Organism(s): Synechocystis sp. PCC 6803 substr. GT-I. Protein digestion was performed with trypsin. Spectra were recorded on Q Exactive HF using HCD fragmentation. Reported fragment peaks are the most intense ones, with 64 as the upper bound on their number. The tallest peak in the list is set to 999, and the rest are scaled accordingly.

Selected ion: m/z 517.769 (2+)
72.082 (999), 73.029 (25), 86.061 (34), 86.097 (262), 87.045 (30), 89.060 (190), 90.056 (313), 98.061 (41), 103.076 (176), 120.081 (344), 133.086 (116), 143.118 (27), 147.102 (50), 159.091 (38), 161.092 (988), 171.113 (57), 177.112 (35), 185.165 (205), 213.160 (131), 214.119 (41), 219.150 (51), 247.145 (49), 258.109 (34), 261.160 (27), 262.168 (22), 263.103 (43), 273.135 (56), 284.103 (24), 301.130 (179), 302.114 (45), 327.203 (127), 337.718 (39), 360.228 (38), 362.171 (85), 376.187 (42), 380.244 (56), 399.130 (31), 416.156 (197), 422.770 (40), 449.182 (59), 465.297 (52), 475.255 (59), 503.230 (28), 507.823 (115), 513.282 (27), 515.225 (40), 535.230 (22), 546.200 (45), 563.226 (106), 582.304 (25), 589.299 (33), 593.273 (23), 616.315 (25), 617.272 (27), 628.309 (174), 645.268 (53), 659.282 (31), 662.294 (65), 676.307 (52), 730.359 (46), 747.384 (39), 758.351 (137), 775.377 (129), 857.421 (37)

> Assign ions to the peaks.
90.056 -> y1 +A, 161.092 -> y2 +A, 213.160 -> b2 +LV, 327.203 -> b3 +N, 513.282 -> b4 +W, 628.309 -> b5 +D, 775.377 -> b6 +F, 758.351 -> b6-NH3, 857.421 -> b7-NH3, 185.165 -> a2, 747.384 -> a6, 143.118 -> internal VA-CO, 171.113 -> internal VA, 214.119 -> internal VN, 219.150 -> internal FV-CO, 247.145 -> internal FV, 263.103 -> internal DF, 273.135 -> internal NW-CO, 301.130 -> internal NW, 302.114 -> internal WD, 362.171 -> internal DFV, 416.156 -> internal NWD, 449.182 -> internal WDF, 515.225 -> internal VNWD, 563.226 -> internal NWDF, 72.082 -> V immonium, 86.097 -> L/I immonium, 120.081 -> F immonium, 159.091 -> W immonium

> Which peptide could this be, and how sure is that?
LVNWDFVAA, probability 99%

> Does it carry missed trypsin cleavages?
None.

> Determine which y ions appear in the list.
y1 and y2.